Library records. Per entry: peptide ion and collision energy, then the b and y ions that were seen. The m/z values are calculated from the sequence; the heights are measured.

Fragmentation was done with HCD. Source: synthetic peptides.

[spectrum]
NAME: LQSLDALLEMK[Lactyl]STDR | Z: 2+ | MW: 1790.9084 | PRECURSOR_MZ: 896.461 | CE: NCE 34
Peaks
mz 175.119 | i 50 | annotation y1
mz 242.150 | i 68 | annotation b2
mz 290.146 | i 6 | annotation y2
mz 329.182 | i 35 | annotation b3
mz 391.194 | i 8 | annotation y3
mz 442.266 | i 2 | annotation b4
mz 478.226 | i 28 | annotation y4
mz 557.293 | i 3 | annotation b5
mz 628.330 | i 5 | annotation b6
mz 678.342 | i 25 | annotation y5
mz 741.414 | i 2 | annotation b7
mz 809.382 | i 55 | annotation y6
mz 938.425 | i 75 | annotation y7
mz 1051.509 | i 100 | annotation y8
mz 1164.593 | i 60 | annotation y9
mz 1235.630 | i 57 | annotation y10
mz 1350.657 | i 64 | annotation y11
mz 1463.741 | i 23 | annotation y12
mz 1550.773 | i 86 | annotation y13

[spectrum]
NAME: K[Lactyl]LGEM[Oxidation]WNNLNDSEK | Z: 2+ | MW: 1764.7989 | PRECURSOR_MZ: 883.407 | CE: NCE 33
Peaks
mz 147.113 | i 36 | annotation y1
mz 276.155 | i 12 | annotation y2
mz 314.207 | i 54 | annotation b2
mz 363.187 | i 41 | annotation y3
mz 371.229 | i 53 | annotation b3
mz 410.196 | i 4 | annotation y7(2+)
mz 478.214 | i 34 | annotation y4
mz 500.271 | i 19 | annotation b4
mz 592.257 | i 75 | annotation y5
mz 647.307 | i 8 | annotation b5
mz 705.341 | i 43 | annotation y6
mz 783.349 | i 9 | annotation y13(2+)
mz 819.384 | i 100 | annotation y7
mz 833.386 | i 5 | annotation b6
mz 933.427 | i 61 | annotation y8
mz 1061.472 | i 6 | annotation b8
mz 1119.506 | i 73 | annotation y9
mz 1266.542 | i 22 | annotation y10
mz 1395.584 | i 7 | annotation y11
mz 1452.606 | i 66 | annotation y12
mz 1565.690 | i 7 | annotation y13

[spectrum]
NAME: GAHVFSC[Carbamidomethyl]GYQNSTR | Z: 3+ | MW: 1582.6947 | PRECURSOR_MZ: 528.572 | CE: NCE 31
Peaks
mz 129.066 | i 5 | annotation b2
mz 175.119 | i 100 | annotation y1
mz 266.125 | i 31 | annotation b3
mz 276.167 | i 7 | annotation y2
mz 300.150 | i 14 | annotation b6(2+)
mz 363.199 | i 27 | annotation y3
mz 365.193 | i 17 | annotation b4
mz 408.677 | i 7 | annotation b8(2+)
mz 413.196 | i 1 | annotation y7(2+)
mz 477.242 | i 74 | annotation y4
mz 512.262 | i 42 | annotation b5
mz 599.294 | i 8 | annotation b6
mz 605.300 | i 71 | annotation y5
mz 611.259 | i 5 | annotation b11(2+)
mz 759.324 | i 6 | annotation b7
mz 768.363 | i 7 | annotation y6
mz 816.346 | i 23 | annotation b8
mz 825.385 | i 10 | annotation y7
mz 979.409 | i 5 | annotation b9
mz 985.416 | i 1 | annotation y8

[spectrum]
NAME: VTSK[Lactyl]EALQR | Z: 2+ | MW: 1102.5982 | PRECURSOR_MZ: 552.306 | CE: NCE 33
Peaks
mz 175.119 | i 15 | annotation y1
mz 201.123 | i 18 | annotation b2
mz 288.155 | i 11 | annotation b3
mz 303.178 | i 12 | annotation y2
mz 309.161 | i 1 | annotation b5(2+)
mz 408.732 | i 10 | annotation y6(2+)
mz 416.262 | i 13 | annotation y3
mz 452.248 | i 9 | annotation y7(2+)
mz 487.299 | i 37 | annotation y4
mz 502.772 | i 4 | annotation y8(2+)
mz 616.341 | i 67 | annotation y5
mz 688.351 | i 1 | annotation b6
mz 801.435 | i 1 | annotation b7
mz 816.457 | i 29 | annotation y6
mz 903.489 | i 100 | annotation y7
mz 1004.537 | i 28 | annotation y8